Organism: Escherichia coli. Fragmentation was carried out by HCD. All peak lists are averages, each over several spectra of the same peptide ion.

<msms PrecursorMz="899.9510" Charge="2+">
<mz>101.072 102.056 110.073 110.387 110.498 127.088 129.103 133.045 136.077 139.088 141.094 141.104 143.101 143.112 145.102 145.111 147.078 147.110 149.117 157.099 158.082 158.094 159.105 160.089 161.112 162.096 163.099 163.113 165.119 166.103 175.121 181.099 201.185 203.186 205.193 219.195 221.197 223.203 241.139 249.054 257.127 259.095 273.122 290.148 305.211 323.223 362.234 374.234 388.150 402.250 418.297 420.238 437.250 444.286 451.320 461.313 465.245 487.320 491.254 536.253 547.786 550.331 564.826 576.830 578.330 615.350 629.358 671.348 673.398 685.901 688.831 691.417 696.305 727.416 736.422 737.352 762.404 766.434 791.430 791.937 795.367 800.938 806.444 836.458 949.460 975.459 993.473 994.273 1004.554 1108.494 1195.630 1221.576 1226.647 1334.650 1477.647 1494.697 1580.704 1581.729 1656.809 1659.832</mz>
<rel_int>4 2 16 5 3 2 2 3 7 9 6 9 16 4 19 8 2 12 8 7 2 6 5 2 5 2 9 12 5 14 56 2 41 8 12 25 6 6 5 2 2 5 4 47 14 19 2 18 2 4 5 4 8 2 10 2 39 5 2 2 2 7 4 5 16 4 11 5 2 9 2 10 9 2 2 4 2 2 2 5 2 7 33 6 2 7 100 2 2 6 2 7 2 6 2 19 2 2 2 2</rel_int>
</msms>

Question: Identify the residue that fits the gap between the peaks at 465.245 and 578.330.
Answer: Observed difference: 113.085. Matching residue: leucine or isoleucine (L/I). Residue mass: 113.084.

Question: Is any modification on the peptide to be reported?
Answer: Yes, namely an iTRAQ 8-plex tag on the N-terminus and carbamidomethylation on C1.

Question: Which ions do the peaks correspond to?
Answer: 175.121 (y1 +R); 290.148 (y2 +D); 696.305 (y6); 795.367 (y7 +V); 993.473 (y9 +PT); 1108.494 (y10 +D); 1221.576 (y11 +I); 1334.650 (y12 +I); 465.245 (b1 +(+304.21)-C(+57.02)); 578.330 (b2 +I); 691.417 (b3 +I); 806.444 (b4 +D); 1004.554 (b6 +PT); 158.094 (y1-NH3); 273.122 (y2-NH3); 388.150 (y3-NH3); 975.459 (y9-H2O); 673.398 (b3-H2O); 437.250 (a1); 550.331 (a2); 129.103 (int. VG-CO); 157.099 (int. VG); 133.045 (imm C(cam)); 136.077 (imm Y); 305.211 (cleaved tag)

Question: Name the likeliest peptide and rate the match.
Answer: (+304.21)-C(+57.02)IIDPTVGAYDDR (confidence 99%)

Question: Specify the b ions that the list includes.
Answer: b1, b2, b3, b4 and b6.

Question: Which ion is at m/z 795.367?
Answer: m/z 795.367 is y7: the last 7 residues (VGAYDDR), charge 1+.

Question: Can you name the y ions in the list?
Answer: y1, y2, y6, y7, y9, y10, y11 and y12.

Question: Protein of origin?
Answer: Hydroxylamine reductase (hcp, P75825), residues 317 to 329.